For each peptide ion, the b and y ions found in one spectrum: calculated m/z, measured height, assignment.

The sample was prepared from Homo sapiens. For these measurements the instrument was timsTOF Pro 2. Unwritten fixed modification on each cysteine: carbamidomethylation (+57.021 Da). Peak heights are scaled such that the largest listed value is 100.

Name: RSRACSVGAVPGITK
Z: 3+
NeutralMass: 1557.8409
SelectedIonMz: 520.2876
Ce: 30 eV
mz: [248.16,258.16,418.27,473.24,515.32,522.77,599.81,656.35,706.88,742.45,841.51,1044.54]
abundance: [73.19,88.43,67.68,51.81,49.39,23.78,100.00,68.90,59.77,38.40,28.66,36.60]
annotation: ["y2","y5 2+","y4","b9 2+","y5","b10 2+","b12 2+","b13 2+","b14 2+","y8","y9","b10"]

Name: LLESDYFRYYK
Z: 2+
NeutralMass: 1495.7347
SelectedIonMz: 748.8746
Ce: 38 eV
mz: [227.18,310.18,473.24,558.28,629.34,721.34,776.41,868.41,939.47,1054.50,1141.53,1187.57,1270.57,1350.64,1383.66]
abundance: [89.11,56.45,59.86,92.53,63.28,61.23,89.79,57.81,74.85,48.97,100.00,37.43,61.91,48.97,16.32]
annotation: ["b2","y2","y3","b5","y4","b6","y5","b7","y6","y7","y8","b9","y9","b10","y10"]

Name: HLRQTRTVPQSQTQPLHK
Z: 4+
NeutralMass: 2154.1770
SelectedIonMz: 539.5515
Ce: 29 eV
mz: [362.21,426.24,469.76,494.31,496.79,609.35,622.37,652.86,716.89,723.41,831.45,851.47,936.51,938.51]
abundance: [57.08,100.00,60.99,40.48,45.36,38.04,74.66,71.73,43.41,78.03,43.41,39.50,36.60,36.11]
annotation: ["y6 2+","y7 2+","y8 2+","y4","b8 2+","b10 2+","y5","b11 2+","b12 2+","y6","b14 2+","y7","b16 2+","y8"]